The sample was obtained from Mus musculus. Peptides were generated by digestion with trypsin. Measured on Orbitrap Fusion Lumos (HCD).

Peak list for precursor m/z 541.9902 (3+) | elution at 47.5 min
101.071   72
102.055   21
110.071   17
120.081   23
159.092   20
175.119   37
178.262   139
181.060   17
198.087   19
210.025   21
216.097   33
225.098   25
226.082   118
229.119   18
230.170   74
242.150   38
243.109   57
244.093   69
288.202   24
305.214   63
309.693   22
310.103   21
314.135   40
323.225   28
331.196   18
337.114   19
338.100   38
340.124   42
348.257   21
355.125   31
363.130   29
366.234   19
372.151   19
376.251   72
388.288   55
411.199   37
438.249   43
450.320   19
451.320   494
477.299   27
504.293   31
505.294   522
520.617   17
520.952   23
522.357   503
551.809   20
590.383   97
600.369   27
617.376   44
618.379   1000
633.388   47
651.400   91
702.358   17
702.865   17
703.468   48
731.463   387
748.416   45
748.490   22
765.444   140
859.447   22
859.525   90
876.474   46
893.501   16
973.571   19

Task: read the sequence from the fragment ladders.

Taking the precursor at m/z 541.9902 with its charge of 3+, we get a neutral mass of 1622.949 Da.

y ions: C-terminus first, starting mass water plus a proton (19.018):
y1 451.320: +432.302 = K(+304.21)
y2 522.357: +71.037 = A
y3 651.400: +129.043 = E
y4 765.444: +114.044 = N
y5 893.501: +128.057 = Q
Gap from the last y ion to MH+: 730.46 = a gap, not read here

For the b series, read from the N-terminus and start from a proton (1.007):
b1 376.251: +375.244 = A with the terminal +304.21
b2 505.294: +129.043 = E
b3 618.379: +113.085 = L/I
b4 731.463: +113.084 = L/I
b5 859.525: +128.062 = Q
b6 973.571: +114.046 = N
Going from the last b ion to the whole peptide (MH+ minus water): 632.37 = a gap, not read here

The spectrum is assigned to [TMTpro]-AELLQNEAK[TMTpro], calculated mass 1622.949 Da. The steps do not tell L from I, so the letters chosen there are not shown by the ladders.

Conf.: secure, 99%
What each peak is:
451.320  y1 +K[TMTpro]
522.357  y2 +A
651.400  y3 +E
765.444  y4 +N
893.501  y5 +Q
376.251  b1 +[TMTpro]-A
505.294  b2 +E
618.379  b3 +L
731.463  b4 +L
859.525  b5 +Q
973.571  b6 +N
633.388  y3-H2O
748.416  y4-NH3
876.474  y5-NH3
438.249  y5-H2O++
600.369  b3-H2O
348.257  a1
477.299  a2
590.383  a3
703.468  a4
216.097  int NE-CO
226.082  int NE-H2O
242.150  int LQ
243.109  int QN
244.093  int NE
372.151  int QNE
101.071  Imm-Q
102.055  Imm-E
305.214  whole tag